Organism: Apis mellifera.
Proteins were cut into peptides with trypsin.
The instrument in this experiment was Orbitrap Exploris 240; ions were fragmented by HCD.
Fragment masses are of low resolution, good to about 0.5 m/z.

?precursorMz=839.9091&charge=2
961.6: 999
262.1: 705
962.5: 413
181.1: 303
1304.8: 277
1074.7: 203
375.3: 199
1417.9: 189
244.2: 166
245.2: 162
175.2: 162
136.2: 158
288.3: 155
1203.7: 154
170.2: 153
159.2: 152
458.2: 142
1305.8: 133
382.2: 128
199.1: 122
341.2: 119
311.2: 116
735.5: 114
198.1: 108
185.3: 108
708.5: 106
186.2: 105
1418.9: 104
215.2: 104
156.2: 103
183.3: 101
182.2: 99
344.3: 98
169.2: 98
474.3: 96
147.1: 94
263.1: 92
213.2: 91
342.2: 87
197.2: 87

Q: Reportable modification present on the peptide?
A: Yes. To report: oxidation on M2.

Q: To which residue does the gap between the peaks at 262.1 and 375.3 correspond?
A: The gap amounts to 113.2; the matching residue is leucine or isoleucine (L/I) at residue mass 113.1.

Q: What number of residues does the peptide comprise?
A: A total of 14 residues.

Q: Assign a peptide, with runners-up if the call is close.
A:
* NM(ox)LTEIPENFGELR - confident, 99%

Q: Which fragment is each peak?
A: 175.2 y1 | 244.2 b2-H2O | 262.1 b2 | 288.3 y2 | 375.3 b3 | 458.2 b4-H2O | 474.3 y4 | 735.5 y6 | 961.6 y8 | 962.5 y8+i | 1074.7 y9 | 1203.7 y10 | 1304.8 y11 | 1305.8 y11+i | 1417.9 y12 | 1418.9 y12+i

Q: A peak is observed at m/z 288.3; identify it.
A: You are looking at y2 at m/z 288.3, which corresponds to the last 2 residues (LR), charge 1+.

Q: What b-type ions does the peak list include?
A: b2 and b3.

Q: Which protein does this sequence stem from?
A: Leucine-rich repeat-containing protein 59 isoform X1 (102654555, A0A7M7H1Q5), residues 67 to 80.